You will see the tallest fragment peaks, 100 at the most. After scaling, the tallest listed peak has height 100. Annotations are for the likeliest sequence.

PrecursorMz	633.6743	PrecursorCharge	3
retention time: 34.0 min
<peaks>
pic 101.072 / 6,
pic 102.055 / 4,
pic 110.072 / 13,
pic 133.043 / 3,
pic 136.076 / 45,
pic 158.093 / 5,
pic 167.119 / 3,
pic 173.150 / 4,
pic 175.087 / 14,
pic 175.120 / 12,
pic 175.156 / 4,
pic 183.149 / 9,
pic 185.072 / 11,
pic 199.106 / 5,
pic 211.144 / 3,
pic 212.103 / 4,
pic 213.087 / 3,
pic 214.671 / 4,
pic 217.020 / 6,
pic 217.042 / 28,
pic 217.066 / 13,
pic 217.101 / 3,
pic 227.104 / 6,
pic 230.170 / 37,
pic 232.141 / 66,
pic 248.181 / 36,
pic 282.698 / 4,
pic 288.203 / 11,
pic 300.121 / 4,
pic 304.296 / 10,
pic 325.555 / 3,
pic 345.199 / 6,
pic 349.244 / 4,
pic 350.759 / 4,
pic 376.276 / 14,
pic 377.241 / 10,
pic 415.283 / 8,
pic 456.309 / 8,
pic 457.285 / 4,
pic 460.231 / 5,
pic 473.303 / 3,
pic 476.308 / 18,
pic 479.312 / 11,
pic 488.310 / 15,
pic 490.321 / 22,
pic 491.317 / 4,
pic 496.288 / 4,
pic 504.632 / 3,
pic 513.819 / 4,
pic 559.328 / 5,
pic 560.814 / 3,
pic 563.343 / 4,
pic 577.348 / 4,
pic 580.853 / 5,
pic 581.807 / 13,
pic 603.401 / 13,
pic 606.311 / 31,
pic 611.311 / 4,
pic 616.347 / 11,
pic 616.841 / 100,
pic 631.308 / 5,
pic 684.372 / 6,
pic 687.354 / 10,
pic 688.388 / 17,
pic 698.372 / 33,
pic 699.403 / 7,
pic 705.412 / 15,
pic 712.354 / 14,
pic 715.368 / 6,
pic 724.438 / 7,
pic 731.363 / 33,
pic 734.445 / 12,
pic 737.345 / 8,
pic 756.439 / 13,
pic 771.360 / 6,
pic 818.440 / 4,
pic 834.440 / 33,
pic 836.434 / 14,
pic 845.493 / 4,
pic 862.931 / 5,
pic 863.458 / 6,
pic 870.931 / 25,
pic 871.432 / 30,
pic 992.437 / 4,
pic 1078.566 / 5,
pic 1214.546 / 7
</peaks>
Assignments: y1 at 175.120; y2 at 232.141; y9(2+) at 606.311; y11(2+) at 712.354; b1 at 377.241; b2 at 476.308; b4 at 688.388; b11(2+) at 834.440; y1-17 at 158.093; a1 at 349.244; immonium E at 102.055; cleaved tag at 230.170
Proposed sequence: (tmt)-FVPDK(tmt)EFSGSDGR
How sure: good
PTMs: a TMT 6/10/11-plex tag on the N-terminus and a TMT 6/10/11-plex tag on K5
Mass error: +3.7 ppm
Intensity explained: 24%
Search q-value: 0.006
From protein: SNW domain-containing protein 1 (Snw1, D4A8G7)
Residues: 530-542
Taxon: Rattus norvegicus

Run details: Source organism: Rattus norvegicus. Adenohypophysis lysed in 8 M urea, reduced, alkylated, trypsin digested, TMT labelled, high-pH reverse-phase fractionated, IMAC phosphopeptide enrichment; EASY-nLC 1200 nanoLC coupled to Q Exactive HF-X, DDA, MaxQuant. Sample details: material: adenohypophysis; multiplexed conditions: negative control and GnRH (gonadorelin) treated. Enzyme: trypsin. Acquired with HCD fragmentation.